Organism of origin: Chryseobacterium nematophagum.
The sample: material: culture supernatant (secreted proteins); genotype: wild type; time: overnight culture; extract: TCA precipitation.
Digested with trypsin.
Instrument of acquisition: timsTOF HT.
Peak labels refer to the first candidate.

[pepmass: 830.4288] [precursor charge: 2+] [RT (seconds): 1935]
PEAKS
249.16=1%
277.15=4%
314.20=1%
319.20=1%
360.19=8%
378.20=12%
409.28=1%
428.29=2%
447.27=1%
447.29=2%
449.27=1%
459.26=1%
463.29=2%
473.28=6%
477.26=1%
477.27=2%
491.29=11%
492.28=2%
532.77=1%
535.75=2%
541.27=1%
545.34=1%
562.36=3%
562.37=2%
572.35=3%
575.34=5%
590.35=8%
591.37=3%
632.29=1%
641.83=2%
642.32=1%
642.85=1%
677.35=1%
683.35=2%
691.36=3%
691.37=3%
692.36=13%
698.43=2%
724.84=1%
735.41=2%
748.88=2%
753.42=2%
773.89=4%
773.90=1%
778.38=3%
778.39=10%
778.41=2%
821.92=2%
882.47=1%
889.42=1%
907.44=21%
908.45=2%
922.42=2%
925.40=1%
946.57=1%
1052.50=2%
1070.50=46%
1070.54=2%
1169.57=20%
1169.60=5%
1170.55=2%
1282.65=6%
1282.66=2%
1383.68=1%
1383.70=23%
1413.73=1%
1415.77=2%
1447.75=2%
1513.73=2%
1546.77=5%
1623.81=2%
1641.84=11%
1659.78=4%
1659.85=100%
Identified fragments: y3 (319.20); y4 (447.29); y6 (691.36); y7 (778.39); y8 (907.44); y9 (1070.50); y9^2 (535.75); y10 (1169.57); y11 (1282.65); y11^2 (641.83); y12 (1383.70); y12^2 (692.36); y13 (1546.77); y13^2 (773.89); b2 (277.15); b3 (378.20); b4 (491.29); b5 (590.35); b6 (753.42); b7 (882.47); b13 (1513.73); y8-18 (889.42); y9-18 (1052.50); y12-18^2 (683.35); b3-18 (360.19); b4-18 (473.28); b5-18 (572.35); b6-18 (735.41); a2 (249.16); a4 (463.29); a5 (562.36); precursor-17^2 (821.92); precursor (1659.85); internal YTLV (477.27)
Hits:
1. LYTLVYESDEKATK: 99%
Monoisotopic mass: 1658.8403 Da
Intensity explained: 80%
Bond coverage: 11 of 13
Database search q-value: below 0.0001
Protein: Thiol-activated cytolysin (D1632_04110, A0A3M7LGC3)
Neutral mass: 1658.843 Da